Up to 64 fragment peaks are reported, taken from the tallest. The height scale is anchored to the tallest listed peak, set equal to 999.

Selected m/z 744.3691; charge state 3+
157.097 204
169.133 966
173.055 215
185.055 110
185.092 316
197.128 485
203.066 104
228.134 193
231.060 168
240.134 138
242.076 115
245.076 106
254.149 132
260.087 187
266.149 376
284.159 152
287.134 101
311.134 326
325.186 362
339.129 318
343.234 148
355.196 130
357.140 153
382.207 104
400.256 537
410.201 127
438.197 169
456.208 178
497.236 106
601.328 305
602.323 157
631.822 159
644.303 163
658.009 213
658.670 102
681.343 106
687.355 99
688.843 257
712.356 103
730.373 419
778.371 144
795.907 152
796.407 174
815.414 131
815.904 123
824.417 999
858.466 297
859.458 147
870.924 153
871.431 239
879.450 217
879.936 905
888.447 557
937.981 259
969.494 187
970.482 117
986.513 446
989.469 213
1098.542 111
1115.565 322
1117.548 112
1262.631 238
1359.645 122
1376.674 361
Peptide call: GDSPVQGTINFEQKESNGPVK, probability 99%
Mods: none; Calculated monoisotopic mass: 2230.0866 Da; Mass error: -0.5 ppm; Bond coverage: 14 of 20; Protein match: Superoxide dismutase [Cu-Zn] (SOD1, Q8HXQ0); Organism: Macaca mulatta; Residues whose order the peaks leave open: G1-D2, T8-I9, E12-Q13, S16-N17, P19-K21
Fragment assignments:
157.10  internal-SP-CO
169.13  internal-PV-CO
173.06  b2
185.06  internal-DS-H2O
185.09  internal-SP
197.13  internal-PV
203.07  internal-DS
228.13  internal-VQ
242.08  b3-H2O
254.15  internal-GPV
260.09  b3
266.15  internal-SPV-H2O
284.16  internal-SPV
287.13  internal-QGT
325.19  internal-PVQ
339.13  b4-H2O
343.23  y3
357.14  b4
382.21  internal-PVQG
400.26  y4
438.20  b5-H2O
456.21  b5
601.33  y6
631.82  y11++
658.01  y18+++
688.84  y12++
712.36  y7-H2O
730.37  y7
795.91  y14++
796.41  y14++ M+1
815.41  y15-H2O++
824.42  y15++
858.47  y8
879.45  y16-H2O++
879.94  y16-NH3++
888.45  y16++
937.98  y17++
969.49  y9-NH3
1115.57  y10
1262.63  y11
1359.65  y12-NH3
1376.67  y12

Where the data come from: The study's record names Macaca mulatta and Rattus norvegicus. Sample conditions: material: dorsolateral prefrontal cortex; time: 28.6 years of age; age group: aged; extract: heat-stable fraction, TiO2 phosphopeptide enrichment. The sample was digested using trypsin. The measurements were made on Q Exactive.